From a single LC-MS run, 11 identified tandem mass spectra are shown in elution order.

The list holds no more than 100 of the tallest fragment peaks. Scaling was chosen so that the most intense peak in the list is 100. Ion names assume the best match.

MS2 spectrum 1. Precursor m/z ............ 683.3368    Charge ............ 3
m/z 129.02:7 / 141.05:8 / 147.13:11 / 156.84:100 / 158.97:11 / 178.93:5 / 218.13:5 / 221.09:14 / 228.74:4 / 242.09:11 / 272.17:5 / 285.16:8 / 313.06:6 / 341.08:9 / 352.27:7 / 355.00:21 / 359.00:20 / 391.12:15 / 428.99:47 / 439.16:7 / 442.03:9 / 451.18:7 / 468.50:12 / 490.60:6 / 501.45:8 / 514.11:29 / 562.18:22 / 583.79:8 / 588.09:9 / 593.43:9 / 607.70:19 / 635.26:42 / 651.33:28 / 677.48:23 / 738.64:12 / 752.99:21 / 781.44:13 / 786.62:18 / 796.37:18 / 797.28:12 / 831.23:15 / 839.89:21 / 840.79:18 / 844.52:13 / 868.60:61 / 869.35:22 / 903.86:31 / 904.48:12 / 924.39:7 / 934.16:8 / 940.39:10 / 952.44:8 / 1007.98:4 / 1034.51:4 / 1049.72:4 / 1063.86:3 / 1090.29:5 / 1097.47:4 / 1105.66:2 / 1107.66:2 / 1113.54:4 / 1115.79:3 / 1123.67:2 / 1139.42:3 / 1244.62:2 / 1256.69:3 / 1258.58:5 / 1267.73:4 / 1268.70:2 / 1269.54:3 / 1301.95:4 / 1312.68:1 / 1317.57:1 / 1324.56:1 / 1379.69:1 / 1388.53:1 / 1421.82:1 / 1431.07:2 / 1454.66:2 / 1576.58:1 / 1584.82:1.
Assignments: y6 = 514.11, y9 = 781.44, y9 2+ = 391.12, y11 2+ = 468.50, y13 = 1049.72, y19 2+ = 752.99, y21 2+ = 839.89, y22 2+ = 868.60, y23 2+ = 903.86, y24 2+ = 952.44, y24 3+ = 635.26, b3 = 242.09, b4 = 313.06, b15 = 1113.54, b17 = 1267.73, b5-H2O = 352.27, y3-H2O or a4 = 285.16, prec-H2O 3+ = 677.48, b17 iso1 = 1268.70
Leading candidate: SGPAGSSGGRGGAGGPGPGIGGPAGR
Estimated probability: 90%
Modifications: none; Chemical formula: C82H134N32O30; Explained intensity: 34%; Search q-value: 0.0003; Measured neutral mass: 2046.989 Da

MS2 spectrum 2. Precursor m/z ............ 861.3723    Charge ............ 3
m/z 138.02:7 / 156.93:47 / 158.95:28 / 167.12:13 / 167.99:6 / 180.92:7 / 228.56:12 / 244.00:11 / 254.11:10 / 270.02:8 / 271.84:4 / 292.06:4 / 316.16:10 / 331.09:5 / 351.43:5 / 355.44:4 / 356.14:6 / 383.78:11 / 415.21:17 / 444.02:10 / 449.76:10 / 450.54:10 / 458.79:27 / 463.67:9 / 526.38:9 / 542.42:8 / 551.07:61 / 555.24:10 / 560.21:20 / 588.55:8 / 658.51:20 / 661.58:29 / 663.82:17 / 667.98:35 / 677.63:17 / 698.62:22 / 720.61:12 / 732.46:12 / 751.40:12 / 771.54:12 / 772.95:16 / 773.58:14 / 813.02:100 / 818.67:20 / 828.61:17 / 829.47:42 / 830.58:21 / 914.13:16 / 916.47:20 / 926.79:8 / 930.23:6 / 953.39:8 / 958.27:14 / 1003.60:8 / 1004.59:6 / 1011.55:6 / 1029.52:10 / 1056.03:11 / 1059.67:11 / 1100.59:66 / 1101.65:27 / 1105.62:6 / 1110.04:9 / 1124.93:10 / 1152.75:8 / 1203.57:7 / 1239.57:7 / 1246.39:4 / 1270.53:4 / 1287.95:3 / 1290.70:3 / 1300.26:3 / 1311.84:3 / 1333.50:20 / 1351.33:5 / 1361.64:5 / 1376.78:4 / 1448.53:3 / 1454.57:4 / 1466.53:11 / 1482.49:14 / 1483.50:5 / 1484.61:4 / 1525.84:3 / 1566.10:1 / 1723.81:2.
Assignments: y6 = 560.21, y7 = 661.58, y8 = 732.46, y9 = 829.47, y9 2+ = 415.21, y10 = 916.47, y10 2+ = 458.79, y11 = 1003.60, y12 = 1100.59, y12 2+ = 551.07, b14 = 1351.33, b15 = 1482.49, y21-H2O 2+ = 1029.52, b2-H2O = 156.93, b3-H2O = 244.00, b13-H2O = 1246.39, b14-H2O = 1333.50, y9 iso1 = 830.58, y11 iso1 = 1004.59, y12 iso1 = 1101.65, b15 iso1 = 1483.50
Leading candidate: SSSSASQSNHSCTSMPSSPATPASGTK
Estimated probability: 90%
Modifications: none; Chemical formula: C100H164N32O44S2; Explained intensity: 40%; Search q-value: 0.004; Measured neutral mass: 2581.095 Da

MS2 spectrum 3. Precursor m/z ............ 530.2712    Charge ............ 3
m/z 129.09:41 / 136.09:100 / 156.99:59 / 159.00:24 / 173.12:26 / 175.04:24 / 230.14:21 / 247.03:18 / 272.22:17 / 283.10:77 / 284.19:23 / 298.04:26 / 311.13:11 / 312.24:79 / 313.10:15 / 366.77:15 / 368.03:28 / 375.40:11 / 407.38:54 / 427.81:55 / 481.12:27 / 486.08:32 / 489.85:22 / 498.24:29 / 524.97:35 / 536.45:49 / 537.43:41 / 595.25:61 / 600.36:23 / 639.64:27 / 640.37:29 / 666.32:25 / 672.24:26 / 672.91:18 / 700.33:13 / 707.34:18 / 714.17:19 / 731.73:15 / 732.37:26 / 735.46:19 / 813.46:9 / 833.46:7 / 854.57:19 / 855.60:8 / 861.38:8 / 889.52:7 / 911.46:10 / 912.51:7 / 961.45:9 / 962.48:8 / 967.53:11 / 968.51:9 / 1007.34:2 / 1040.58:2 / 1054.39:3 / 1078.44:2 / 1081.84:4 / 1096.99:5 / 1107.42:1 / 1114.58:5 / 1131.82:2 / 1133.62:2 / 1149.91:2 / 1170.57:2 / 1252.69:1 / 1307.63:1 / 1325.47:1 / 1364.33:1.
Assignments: y1 = 175.04, y2 = 312.24, y4 = 498.24, y5 = 595.25, y5 2+ = 298.04, y6 = 732.37, y6 2+ = 366.77, y8 = 961.45, b2 = 311.13, b3 = 368.03, a2 = 283.10, y2 2+ or y1-H2O = 156.99, y8 2+ or y4-NH3 = 481.12, b11 2+ or y11 2+ = 639.64, Y immonium = 136.09
Leading candidate: YFGFITKHPADHR
Estimated probability: 99%
Modifications: none; Chemical formula: C75H105N21O18; Explained intensity: 42%; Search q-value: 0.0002; Measured neutral mass: 1587.792 Da

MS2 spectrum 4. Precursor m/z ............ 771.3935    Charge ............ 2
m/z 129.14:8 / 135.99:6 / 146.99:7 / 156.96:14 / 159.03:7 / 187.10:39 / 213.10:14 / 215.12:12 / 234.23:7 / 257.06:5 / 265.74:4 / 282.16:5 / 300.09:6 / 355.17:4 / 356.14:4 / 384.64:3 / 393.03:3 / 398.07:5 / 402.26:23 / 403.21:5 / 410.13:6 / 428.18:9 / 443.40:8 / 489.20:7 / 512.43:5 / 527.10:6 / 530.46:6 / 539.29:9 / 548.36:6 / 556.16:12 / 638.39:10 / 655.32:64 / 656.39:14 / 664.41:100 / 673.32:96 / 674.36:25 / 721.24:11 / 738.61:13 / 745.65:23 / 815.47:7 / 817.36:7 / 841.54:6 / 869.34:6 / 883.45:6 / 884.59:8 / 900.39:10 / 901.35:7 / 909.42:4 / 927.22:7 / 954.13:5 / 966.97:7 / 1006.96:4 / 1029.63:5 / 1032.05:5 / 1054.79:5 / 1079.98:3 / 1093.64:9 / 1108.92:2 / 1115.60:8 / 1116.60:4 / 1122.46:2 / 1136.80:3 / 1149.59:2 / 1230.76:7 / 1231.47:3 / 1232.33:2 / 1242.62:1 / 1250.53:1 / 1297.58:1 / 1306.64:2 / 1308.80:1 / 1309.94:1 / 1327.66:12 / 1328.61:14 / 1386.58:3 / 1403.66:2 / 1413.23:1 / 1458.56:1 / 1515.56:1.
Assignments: y1 = 146.99, y2 = 234.23, y4 = 402.26, y5 = 489.20, y7 = 673.32, y9 = 900.39, y11 = 1115.60, y13 = 1327.66, y13 2+ = 664.41, y14 2+ = 721.24, b2 = 215.12, b8 = 869.34, y1-H2O = 129.14, y9-NH3 = 883.45, b11-H2O = 1122.46, a2 = 187.10, a8 = 841.54, y13-H2O 2+ or y7-H2O = 655.32, y4 iso1 = 403.21, y7 iso1 = 674.36, y9 iso1 = 901.35, y11 iso1 = 1116.60
Leading candidate: TLPDSQQVPSSPASK
Estimated probability: 99%
Modifications: none; Chemical formula: C65H108N18O25; Explained intensity: 58%; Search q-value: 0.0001; Measured neutral mass: 1540.772 Da

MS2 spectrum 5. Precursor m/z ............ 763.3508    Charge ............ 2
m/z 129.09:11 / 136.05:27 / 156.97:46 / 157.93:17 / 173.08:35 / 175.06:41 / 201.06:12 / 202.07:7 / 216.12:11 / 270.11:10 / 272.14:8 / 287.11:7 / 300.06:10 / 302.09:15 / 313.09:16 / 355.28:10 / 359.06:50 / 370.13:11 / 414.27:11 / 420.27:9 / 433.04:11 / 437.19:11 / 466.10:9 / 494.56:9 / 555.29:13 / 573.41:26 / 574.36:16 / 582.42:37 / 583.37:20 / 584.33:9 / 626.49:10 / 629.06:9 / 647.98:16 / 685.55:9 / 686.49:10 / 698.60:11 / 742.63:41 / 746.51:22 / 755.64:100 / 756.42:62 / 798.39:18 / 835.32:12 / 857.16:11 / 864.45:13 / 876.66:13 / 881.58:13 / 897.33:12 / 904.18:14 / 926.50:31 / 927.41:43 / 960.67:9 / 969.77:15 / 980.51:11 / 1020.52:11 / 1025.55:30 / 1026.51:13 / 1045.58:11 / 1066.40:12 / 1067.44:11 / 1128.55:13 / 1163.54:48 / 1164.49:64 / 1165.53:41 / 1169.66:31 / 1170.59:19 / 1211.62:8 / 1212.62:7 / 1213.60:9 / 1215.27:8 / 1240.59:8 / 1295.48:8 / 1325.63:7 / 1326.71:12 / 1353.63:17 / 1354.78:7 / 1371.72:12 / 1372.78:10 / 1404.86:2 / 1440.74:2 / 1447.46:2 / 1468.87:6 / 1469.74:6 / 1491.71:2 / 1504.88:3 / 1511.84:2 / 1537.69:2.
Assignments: y1 = 175.06, y8 = 864.45, y13 = 1353.63, b2 = 173.08, b3 = 272.14, b4 = 359.06, b11 = 1066.40, y13 iso1 = 1354.78
Leading candidate: GDVSCAEVASFVADR
Estimated probability: 90%
Modifications: none; Chemical formula: C63H100N18O24S; Explained intensity: 12%; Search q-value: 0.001; Measured neutral mass: 1524.687 Da

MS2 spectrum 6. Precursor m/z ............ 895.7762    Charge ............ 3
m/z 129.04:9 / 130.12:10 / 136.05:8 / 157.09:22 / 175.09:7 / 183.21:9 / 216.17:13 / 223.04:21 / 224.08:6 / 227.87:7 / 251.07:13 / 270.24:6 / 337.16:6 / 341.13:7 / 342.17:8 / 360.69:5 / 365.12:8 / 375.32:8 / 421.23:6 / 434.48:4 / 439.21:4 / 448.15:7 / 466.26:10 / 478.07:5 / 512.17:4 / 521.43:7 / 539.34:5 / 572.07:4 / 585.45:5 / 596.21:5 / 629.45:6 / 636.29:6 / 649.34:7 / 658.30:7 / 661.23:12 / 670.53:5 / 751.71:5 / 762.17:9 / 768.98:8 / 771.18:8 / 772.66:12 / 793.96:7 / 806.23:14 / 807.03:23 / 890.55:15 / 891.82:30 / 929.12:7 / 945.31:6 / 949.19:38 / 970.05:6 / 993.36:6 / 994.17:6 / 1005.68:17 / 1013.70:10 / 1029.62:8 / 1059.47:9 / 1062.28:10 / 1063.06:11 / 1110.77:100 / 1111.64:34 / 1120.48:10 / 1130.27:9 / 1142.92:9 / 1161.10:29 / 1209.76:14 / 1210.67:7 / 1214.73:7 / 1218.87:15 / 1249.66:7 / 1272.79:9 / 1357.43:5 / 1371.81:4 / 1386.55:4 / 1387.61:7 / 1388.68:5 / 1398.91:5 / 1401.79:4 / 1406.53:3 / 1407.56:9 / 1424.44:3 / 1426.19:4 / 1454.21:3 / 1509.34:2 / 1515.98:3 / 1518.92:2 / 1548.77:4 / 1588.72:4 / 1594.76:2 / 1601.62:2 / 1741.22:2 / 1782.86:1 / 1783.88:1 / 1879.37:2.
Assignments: y1 = 175.09, y3 = 375.32, y8 = 762.17, y12 = 1120.48, y13 = 1249.66, y14 = 1386.55, y16 2+ = 793.96, y18 = 1782.86, y18 2+ = 891.82, y19 2+ = 949.19, y20 2+ = 1005.68, y21 2+ = 1062.28, y22 2+ = 1110.77, y23 2+ = 1161.10, b2 = 251.07, b3 = 365.12, b3 2+ = 183.21, b4 = 466.26, y1-H2O = 157.09, y2-H2O = 270.24, b4-H2O = 448.15, b6-H2O = 658.30, b14-NH3 = 1548.77, a2 = 223.04, a3 = 337.16, Y immonium = 136.05, y18 iso1 = 1783.88
Leading candidate: SYNTPLLNPVAEHEAEGTAASGTSIR
Estimated probability: 99%
Modifications: none; Chemical formula: C114H181N33O42; Explained intensity: 46%; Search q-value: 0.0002; Measured neutral mass: 2684.307 Da

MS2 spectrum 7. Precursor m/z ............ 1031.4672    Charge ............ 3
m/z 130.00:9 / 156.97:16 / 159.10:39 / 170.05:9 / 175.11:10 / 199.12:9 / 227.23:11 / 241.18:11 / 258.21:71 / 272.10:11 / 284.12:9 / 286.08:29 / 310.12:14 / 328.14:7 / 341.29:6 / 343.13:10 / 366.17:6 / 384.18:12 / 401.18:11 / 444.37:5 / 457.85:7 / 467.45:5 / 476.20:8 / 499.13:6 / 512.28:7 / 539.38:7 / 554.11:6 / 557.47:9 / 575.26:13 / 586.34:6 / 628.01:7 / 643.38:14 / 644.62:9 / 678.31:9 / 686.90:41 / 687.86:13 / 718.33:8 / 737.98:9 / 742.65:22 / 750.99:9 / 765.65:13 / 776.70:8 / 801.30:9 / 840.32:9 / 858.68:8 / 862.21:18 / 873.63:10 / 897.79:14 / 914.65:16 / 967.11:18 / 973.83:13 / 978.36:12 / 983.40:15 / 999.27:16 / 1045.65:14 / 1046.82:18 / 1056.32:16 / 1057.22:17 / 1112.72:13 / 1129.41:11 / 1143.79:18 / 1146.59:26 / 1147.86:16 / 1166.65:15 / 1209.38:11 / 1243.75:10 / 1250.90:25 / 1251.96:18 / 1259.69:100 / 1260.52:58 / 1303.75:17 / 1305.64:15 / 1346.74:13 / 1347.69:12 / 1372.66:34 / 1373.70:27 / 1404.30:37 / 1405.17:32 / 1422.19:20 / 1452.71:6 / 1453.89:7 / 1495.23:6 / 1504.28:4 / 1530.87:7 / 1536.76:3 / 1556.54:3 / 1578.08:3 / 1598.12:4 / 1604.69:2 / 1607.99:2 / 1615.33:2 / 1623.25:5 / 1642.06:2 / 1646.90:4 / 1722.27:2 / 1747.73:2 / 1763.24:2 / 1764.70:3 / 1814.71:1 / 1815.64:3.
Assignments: y5 = 586.34, y6 = 643.38, y7 = 742.65, y9 = 914.65, y9 2+ = 457.85, y10 = 1045.65, y13 = 1372.66, y13 2+ = 686.90, y15 = 1530.87, y24 2+ = 1259.69, y26 2+ = 1346.74, y27 2+ = 1404.30, y28 2+ = 1453.89, b2 = 286.08, b3 = 401.18, b5 = 575.26, b7 = 801.30, b11-NH3 = 1129.41, a2 = 258.21, b18 2+ or y18 2+ = 973.83, W immonium = 159.10, y13 iso1 = 1373.70
Leading candidate: WVDSSPENSGSDWDSAPETMGDVGPLKTK
Estimated probability: 90%
Modifications: none; Chemical formula: C132H198N34O50S; Explained intensity: 40%; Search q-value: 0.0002; Measured neutral mass: 3091.380 Da

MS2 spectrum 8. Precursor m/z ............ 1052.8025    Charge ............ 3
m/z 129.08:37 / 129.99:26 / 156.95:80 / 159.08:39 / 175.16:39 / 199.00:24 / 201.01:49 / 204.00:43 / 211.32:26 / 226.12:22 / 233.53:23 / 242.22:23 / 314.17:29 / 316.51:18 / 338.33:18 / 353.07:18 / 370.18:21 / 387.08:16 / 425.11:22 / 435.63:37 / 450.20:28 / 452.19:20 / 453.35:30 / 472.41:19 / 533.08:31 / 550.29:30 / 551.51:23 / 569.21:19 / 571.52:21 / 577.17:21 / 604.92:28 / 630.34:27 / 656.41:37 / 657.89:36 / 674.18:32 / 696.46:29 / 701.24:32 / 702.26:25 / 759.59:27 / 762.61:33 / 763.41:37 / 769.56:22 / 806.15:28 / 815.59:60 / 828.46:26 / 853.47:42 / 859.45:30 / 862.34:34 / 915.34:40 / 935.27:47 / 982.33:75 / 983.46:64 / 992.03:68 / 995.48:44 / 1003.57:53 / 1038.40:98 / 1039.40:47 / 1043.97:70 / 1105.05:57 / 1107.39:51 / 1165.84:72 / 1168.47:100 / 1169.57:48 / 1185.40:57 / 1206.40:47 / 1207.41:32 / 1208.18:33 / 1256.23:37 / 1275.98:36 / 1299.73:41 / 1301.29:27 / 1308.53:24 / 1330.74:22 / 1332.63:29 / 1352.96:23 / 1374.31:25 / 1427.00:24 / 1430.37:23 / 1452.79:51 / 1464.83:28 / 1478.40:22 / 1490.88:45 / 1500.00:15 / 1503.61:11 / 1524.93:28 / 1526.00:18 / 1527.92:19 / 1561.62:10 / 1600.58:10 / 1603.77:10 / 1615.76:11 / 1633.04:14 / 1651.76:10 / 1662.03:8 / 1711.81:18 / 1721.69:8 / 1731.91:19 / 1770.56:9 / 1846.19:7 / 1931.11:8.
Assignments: y1 = 175.16, y2 = 338.33, y3 2+ = 226.12, y4 = 550.29, y7 = 853.47, y8 = 982.33, y9 = 1168.47, y10 = 1299.73, y12 = 1524.93, y20 2+ = 1185.40, y23 2+ = 1308.53, y26 2+ = 1464.83, b15 2+ = 759.59, a2 = 201.01, W immonium = 159.08, y9 iso1 = 1169.57, y12 iso1 = 1526.00
Leading candidate: DLPSESSAPTKDSSDDPQMWESSEVLYR
Estimated probability: 99%
Modifications: none; Chemical formula: C133H202N34O53S; Explained intensity: 21%; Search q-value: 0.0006; Measured neutral mass: 3155.386 Da

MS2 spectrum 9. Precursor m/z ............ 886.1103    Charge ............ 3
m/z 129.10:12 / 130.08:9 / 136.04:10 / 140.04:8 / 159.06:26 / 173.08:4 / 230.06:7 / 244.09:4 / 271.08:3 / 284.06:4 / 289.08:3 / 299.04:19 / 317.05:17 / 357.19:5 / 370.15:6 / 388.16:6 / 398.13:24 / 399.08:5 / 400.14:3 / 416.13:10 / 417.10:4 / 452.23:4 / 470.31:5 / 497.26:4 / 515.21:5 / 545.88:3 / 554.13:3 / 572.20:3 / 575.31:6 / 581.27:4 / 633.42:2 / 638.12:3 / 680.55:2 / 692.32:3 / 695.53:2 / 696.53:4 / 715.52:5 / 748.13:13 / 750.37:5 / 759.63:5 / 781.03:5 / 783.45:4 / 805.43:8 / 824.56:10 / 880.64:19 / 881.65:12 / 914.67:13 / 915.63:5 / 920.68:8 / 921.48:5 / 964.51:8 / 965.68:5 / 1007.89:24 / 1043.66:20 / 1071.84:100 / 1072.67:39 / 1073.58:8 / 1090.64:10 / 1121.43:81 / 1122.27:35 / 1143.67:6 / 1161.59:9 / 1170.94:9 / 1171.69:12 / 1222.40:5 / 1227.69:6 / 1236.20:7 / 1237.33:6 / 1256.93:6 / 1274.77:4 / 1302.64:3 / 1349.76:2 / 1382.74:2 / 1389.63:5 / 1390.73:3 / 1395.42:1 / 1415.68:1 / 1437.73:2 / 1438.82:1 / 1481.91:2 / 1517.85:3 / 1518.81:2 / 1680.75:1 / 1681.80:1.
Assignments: y5 = 575.31, y7 = 805.43, y10 = 1090.64, y10 2+ = 545.88, y11 = 1161.59, y11 2+ = 581.27, y12 = 1274.77, y13 = 1389.63, y13 2+ = 695.53, y14 = 1517.85, y14 2+ = 759.63, y16 2+ = 914.67, y18 2+ = 1007.89, y20 2+ = 1071.84, y22 2+ = 1170.94, b2 = 173.08, b3 = 230.06, b4 = 317.05, b4 2+ = 159.06, b5 = 416.13, b6 = 515.21, b7 = 572.20, b14 = 1382.74, y11-H2O = 1143.67, y14-H2O 2+ = 750.37, b4-H2O = 299.04, b5-H2O = 398.13, b6-H2O = 497.26, a4 = 289.08, a5 = 388.16, b15 2+ or y21 3+ = 748.13, y21 2+ or b12-H2O = 1121.43, Y immonium = 136.04, b5-H2O iso1 = 399.08, b5 iso1 = 417.10, y13 iso1 = 1390.73, y14 iso1 = 1518.81
Leading candidate: DGGSVVGASVFYKDIAGLDTEGSKQR
Estimated probability: 99%
Modifications: none; Chemical formula: C114H182N32O41; Explained intensity: 59%; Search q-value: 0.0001; Measured neutral mass: 2655.309 Da

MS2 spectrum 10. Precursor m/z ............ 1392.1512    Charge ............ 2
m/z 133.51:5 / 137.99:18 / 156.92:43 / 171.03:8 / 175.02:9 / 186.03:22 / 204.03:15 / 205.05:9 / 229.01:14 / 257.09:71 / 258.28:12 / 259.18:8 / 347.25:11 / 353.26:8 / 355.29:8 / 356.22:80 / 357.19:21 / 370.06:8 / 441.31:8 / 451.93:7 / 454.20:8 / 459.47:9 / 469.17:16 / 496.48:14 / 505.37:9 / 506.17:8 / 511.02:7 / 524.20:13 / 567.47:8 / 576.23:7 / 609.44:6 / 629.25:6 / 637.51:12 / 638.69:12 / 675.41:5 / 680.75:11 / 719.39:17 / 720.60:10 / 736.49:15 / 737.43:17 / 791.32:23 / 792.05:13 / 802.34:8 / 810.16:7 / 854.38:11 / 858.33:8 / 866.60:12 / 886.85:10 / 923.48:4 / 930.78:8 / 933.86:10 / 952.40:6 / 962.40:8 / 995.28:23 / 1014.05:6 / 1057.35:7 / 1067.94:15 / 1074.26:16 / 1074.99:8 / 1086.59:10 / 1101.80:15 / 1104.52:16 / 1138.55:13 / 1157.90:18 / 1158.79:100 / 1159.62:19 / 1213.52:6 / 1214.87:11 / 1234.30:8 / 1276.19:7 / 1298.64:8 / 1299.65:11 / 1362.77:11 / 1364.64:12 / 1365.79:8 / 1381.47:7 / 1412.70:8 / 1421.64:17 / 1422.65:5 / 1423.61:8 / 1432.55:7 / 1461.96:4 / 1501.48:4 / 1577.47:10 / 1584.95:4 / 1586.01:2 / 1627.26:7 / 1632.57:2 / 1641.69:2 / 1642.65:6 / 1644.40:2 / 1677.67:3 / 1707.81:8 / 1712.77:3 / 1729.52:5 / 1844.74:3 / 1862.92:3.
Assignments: y1 = 175.02, y3 = 347.25, y5 = 505.37, y6 = 576.23, y8 = 791.32, y11 = 1138.55, y13 = 1364.64, y14 = 1421.64, y16 = 1641.69, y21 2+ = 1074.26, y24 2+ = 1214.87, y26 2+ = 1299.65, b2 = 186.03, b3 = 257.09, b4 = 356.22, b5 = 469.17, b8 = 736.49, b14 = 1362.77, b8-NH3 = 719.39, b11-NH3 = 962.40, a3 = 229.01, a5 = 441.31, a7 = 609.44, b4 iso1 = 357.19, y13 iso1 = 1365.79, y14 iso1 = 1422.65
Leading candidate: NAAVLPAVGEGYGYGPESEMSQASAATR
Estimated probability: 99%
Modifications: none; Chemical formula: C118H183N33O43S; Explained intensity: 37%; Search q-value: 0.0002; Measured neutral mass: 2782.288 Da

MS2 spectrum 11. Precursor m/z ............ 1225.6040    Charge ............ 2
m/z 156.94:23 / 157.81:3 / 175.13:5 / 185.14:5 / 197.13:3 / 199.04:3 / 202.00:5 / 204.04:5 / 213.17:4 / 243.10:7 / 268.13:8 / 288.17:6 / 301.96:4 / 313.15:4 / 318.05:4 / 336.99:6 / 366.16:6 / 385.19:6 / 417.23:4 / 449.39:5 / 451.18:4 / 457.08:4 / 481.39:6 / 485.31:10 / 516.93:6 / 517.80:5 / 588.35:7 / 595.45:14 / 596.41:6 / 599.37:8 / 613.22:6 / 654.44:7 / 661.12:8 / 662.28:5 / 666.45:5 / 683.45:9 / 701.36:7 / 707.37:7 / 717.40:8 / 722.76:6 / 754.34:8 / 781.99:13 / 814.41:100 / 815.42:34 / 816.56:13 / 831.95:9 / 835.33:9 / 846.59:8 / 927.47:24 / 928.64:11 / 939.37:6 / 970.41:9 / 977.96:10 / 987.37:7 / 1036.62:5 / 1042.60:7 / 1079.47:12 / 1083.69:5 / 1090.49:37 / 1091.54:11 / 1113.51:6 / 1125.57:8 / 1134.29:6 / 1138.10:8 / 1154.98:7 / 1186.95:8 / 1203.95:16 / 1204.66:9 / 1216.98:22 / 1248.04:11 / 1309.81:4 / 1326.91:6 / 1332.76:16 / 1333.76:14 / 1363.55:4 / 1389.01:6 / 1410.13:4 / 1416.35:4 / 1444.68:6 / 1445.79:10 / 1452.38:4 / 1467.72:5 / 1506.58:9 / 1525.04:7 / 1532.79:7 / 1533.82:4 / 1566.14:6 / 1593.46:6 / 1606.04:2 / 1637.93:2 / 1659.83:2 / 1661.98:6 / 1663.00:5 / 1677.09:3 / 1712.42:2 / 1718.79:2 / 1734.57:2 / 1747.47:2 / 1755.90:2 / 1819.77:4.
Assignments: y2 = 288.17, y5 = 588.35, y6 = 717.40, y7 = 814.41, y8 = 927.47, y9 = 1090.49, y10 = 1203.95, y11 = 1332.76, y12 = 1445.79, y13 = 1532.79, y14 = 1661.98, b2 = 243.10, b3-NH3 = 313.15, b5-NH3 = 485.31, b6-H2O = 613.22, b7-NH3 = 701.36, b10-H2O = 987.37, b14-NH3 = 1506.58, y7 iso1 = 815.42, y8 iso1 = 928.64, y9 iso1 = 1091.54, y11 iso1 = 1333.76, y13 iso1 = 1533.82, y14 iso1 = 1663.00
Leading candidate: QNSATESAESIEIYIPEAQTRL
Estimated probability: 99%
Modifications: none; Chemical formula: C104H168N28O40; Explained intensity: 43%; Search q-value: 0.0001; Measured neutral mass: 2449.193 Da

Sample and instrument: The sample derives from Mus musculus. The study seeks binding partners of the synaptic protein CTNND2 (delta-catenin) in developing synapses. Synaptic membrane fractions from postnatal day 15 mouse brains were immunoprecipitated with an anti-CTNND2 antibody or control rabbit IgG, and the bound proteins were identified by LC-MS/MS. Sample details: strain: Swiss; material: brain synaptic membrane fraction; time: postnatal day 15. The peptides come from proteins digested with trypsin. Mass spectrometer Orbitrap Fusion, fragmentation HCD. Fragment masses are of low resolution, good to about 0.5 m/z.